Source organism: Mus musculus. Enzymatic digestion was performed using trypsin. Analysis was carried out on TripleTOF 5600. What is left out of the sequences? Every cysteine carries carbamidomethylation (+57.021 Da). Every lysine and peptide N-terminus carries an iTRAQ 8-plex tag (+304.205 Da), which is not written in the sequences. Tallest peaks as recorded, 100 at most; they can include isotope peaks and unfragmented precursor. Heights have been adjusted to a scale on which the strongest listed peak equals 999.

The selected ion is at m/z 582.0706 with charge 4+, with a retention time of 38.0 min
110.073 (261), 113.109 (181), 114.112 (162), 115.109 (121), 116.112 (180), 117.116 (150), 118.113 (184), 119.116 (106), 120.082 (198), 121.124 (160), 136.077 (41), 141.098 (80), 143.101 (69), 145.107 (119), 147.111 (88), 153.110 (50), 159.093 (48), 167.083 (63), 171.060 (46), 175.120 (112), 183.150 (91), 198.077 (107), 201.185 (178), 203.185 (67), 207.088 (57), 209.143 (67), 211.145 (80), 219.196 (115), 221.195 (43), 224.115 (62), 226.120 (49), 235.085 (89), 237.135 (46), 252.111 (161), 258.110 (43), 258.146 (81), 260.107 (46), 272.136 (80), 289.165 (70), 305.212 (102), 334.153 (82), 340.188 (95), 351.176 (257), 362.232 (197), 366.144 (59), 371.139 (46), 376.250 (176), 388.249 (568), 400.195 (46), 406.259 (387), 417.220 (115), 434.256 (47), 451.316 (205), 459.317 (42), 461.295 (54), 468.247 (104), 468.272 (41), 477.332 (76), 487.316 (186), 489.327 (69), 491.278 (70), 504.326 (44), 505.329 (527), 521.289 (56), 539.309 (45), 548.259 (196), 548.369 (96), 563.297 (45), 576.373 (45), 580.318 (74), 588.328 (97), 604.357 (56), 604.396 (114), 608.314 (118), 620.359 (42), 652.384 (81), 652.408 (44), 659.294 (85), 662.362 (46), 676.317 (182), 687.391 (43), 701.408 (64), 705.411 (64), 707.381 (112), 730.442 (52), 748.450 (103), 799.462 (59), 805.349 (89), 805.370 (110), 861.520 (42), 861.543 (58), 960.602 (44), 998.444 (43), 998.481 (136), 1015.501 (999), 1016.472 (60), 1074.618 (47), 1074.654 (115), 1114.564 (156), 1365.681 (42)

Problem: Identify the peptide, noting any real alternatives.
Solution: TVVSGLVNHVPLEQMQNR - 99%

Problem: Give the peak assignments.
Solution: {"110.073": "immonium H", "113.109": "reporter", "114.112": "reporter", "115.109": "reporter", "116.112": "reporter", "117.116": "reporter", "118.113": "reporter", "119.116": "reporter", "175.120": "y1", "183.150": "int. PL-CO", "211.145": "int. PL", "224.115": "int. NH-CO", "237.135": "int. HV", "252.111": "int. NH", "258.110": "int. EQ", "258.146": "int. SGL", "260.107": "int. QM", "272.136": "y2-NH3", "289.165": "y2", "305.212": "whole tag", "340.188": "int. PLE", "351.176": "int. VNH", "400.195": "y3-NH3", "406.259": "b1", "417.220": "y3", "468.247": "int. PLEQ", "477.332": "a2", "487.316": "b2-H2O", "505.329": "b2", "548.259": "y4", "604.396": "b3", "659.294": "y5-NH3", "676.317": "y5", "730.442": "b5-H2O", "748.450": "b5", "805.370": "y6", "861.543": "b6", "960.602": "b7", "998.481": "y8-NH3", "1015.501": "y8", "1074.654": "b8", "1114.564": "y9", "1365.681": "y11"}

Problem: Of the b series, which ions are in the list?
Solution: b1, b2, b3, b5, b6, b7 and b8.

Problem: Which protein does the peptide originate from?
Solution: Aminoacyl tRNA synthase complex-interacting multifunctional protein 1 (Aimp1, P31230), residues 186 to 203.

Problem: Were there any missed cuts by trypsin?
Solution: Zero missed sites.